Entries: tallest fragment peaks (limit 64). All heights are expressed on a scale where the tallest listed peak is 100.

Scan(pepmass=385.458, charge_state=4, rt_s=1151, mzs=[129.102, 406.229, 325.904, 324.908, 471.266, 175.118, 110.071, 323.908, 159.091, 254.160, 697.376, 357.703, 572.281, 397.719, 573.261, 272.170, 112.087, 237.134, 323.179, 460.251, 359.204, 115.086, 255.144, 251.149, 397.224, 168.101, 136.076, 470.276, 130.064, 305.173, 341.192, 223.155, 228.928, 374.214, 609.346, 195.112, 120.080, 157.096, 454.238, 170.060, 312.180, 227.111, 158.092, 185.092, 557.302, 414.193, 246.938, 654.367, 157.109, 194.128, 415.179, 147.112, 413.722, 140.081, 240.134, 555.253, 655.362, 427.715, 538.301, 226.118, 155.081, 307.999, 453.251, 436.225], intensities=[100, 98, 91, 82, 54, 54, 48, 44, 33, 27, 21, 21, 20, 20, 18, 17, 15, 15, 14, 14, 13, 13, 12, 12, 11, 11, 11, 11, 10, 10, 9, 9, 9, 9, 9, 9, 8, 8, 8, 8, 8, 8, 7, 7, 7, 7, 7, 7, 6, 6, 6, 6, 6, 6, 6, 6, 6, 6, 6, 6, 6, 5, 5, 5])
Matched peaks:
175.118,y1 +R
374.214,y4 +GAA
471.266,y5 +P
357.703,y7++ +SR
406.229,y8++ +P
470.276,y9++ +K
254.160,b2 +RP
414.193,b3 +C(+57.02)
157.109,y1-H2O
158.092,y1-NH3
454.238,y5-NH3
697.376,y7-NH3
397.224,y8-H2O++
397.719,y8-NH3++
237.134,b2-NH3
226.118,PGA internal
323.179,PSR-H2O internal
341.192,PSR internal
112.087,imm(R-NH3)
159.091,imm(W)
Possible peptides:
#1 RPC(+57.02)WKPSRPGAAR	almost certain
Modified residues: carbamidomethylation on C3
Formula: C66H107N25O16S
Backbone bonds with an ion: 8 of 12
Precursor neutral mass: 1537.803 Da
Residues whose order the peaks leave open: R1-P2, S7-R8, G10-A12

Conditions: Sample conditions: run type: standard. Spectra were acquired by HCD fragmentation. No biological sample was used; the peptides were synthesised.